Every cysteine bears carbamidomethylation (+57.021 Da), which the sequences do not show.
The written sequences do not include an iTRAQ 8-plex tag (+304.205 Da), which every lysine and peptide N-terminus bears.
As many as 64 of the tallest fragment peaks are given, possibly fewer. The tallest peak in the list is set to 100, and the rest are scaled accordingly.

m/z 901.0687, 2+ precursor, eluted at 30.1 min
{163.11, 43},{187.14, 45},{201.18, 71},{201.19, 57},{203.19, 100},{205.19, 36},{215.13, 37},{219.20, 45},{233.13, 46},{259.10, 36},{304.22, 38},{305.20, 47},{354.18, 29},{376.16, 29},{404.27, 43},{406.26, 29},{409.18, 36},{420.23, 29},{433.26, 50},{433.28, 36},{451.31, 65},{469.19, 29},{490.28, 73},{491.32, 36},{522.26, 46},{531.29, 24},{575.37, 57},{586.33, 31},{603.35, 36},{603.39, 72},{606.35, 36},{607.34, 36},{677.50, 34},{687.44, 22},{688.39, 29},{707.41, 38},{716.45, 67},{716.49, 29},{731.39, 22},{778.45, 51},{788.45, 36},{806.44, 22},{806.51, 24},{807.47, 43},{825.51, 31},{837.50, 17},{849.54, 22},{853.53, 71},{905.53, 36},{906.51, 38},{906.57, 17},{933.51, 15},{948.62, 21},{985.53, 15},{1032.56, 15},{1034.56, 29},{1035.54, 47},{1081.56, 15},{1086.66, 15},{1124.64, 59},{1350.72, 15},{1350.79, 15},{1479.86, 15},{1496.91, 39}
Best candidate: QGLLHVGDIIK
Certainty: 99%
Elemental formula: C68[13C]14H141N21[15N]2O21 | Calculated mass: 1800.1083 Da | Mass error: +8.1 ppm | Backbone bonds with an ion: 7 of 10 | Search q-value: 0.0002 | Neutral mass: 1800.123 Da
Interpreted peaks: 677.50 is y3 | 849.54 is y5 | 948.62 is y6 | 433.28 is b1 | 603.39 is b3 | 716.45 is b4 | 853.53 is b5 | 1124.64 is b8 | 1350.79 is b10

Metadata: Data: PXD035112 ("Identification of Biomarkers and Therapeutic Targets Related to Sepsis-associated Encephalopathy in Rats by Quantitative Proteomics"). Sample organism: Rattus norvegicus. The study looks for brain proteins altered in sepsis-associated encephalopathy in a rat model. Rats got cecal ligation and puncture (CLP) or sham surgery, whole brains were taken 24 h later, and pooled brain lysates from both groups were compared by isobaric-labelled quantitative proteomics. Sample details: strain: Sprague-Dawley; material: whole brain tissue; time: 24 h after surgery; mixed groups: cecal ligation and puncture sepsis and sham surgery. enzyme=trypsin. The experiment used TripleTOF 5600 as its mass spectrometer.